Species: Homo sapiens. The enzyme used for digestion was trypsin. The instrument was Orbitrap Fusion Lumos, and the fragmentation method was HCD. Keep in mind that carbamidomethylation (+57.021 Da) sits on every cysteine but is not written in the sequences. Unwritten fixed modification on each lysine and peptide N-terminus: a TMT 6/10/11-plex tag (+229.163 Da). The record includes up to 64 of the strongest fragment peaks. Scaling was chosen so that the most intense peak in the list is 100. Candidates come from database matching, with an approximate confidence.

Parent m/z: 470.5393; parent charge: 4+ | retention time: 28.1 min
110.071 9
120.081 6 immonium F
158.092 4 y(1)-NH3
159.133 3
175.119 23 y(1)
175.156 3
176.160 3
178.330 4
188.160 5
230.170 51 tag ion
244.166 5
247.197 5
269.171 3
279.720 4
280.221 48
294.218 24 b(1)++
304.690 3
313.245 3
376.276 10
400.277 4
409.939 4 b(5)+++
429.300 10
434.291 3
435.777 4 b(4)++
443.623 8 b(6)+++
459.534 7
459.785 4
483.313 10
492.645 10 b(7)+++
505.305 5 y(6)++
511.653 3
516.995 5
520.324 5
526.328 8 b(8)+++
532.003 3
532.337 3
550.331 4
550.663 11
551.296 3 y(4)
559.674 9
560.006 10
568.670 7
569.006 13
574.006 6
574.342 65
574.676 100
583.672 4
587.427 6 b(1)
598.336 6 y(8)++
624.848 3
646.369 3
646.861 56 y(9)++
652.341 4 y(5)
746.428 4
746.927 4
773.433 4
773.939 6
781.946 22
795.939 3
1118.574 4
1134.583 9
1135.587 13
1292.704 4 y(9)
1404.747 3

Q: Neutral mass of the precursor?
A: Subtract 1.00728 from the m/z and multiply the result by 4: 1878.128 Da.

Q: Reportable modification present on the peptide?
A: None to report.

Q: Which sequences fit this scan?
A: KPGEKTFTQR, firm, 99%

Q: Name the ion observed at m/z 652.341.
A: That peak, m/z 652.341, is y(5): the last 5 residues (TFTQR), charge 1+.

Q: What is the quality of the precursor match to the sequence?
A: The computed m/z is 470.5397; the error is therefore -0.8 ppm.

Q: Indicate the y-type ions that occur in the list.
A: y1, y4, y5, y6, y8 and y9.

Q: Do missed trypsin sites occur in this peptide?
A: 1 skipped, after K5.